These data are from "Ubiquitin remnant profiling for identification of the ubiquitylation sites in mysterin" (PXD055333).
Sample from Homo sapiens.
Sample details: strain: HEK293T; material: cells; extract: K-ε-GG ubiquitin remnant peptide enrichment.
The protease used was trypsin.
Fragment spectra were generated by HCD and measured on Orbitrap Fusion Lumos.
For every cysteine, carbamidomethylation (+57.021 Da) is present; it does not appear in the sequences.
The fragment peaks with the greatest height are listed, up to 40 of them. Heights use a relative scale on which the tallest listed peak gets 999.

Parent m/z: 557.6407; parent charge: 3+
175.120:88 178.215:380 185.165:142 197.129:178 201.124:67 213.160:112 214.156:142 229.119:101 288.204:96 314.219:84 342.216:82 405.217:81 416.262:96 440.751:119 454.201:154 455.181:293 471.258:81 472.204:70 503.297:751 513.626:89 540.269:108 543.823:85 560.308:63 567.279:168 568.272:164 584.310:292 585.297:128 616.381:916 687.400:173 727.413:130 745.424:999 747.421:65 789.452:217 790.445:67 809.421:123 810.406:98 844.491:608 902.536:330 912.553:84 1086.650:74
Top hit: QLDDLK(gg)VELSQLR
Confidence: 0.99
Other contenders: none found
Modified residues: a diglycine remnant of ubiquitin on K6
Elemental formula: C71H123N21O25
Precursor error: +0.2 ppm
Explained intensity: 67%
Backbone bonds with an ion: 9 of 12
Source protein: Large ribosomal subunit protein uL29 (RPL35, P42766)
Location: 20-32
Organism: Homo sapiens
Measured neutral mass: 1669.900 Da
Stretches of unproven order: Q1-D4
Peak labels: y(6) at 745.424, y(5) at 616.381, y(4) at 503.297, y(7) at 844.491, b(4)-17 at 455.181, b(5)-18 at 567.279, b(4)-18 at 454.201, a(2) at 214.156, y(6)-18 at 727.413, b(5) at 585.297, b(6)-18 at 809.421, LD internal at 229.119, b(6)-17 at 810.406, y(2) at 288.204, y(3) at 416.262, y(1) at 175.120, y(8)^2 at 543.823, K(gg)V-28 internal at 314.219, K(gg)V internal at 342.216, DLK(gg) internal at 471.258, b(6)-18^2 at 405.217, b(4) at 472.204, LS internal at 201.124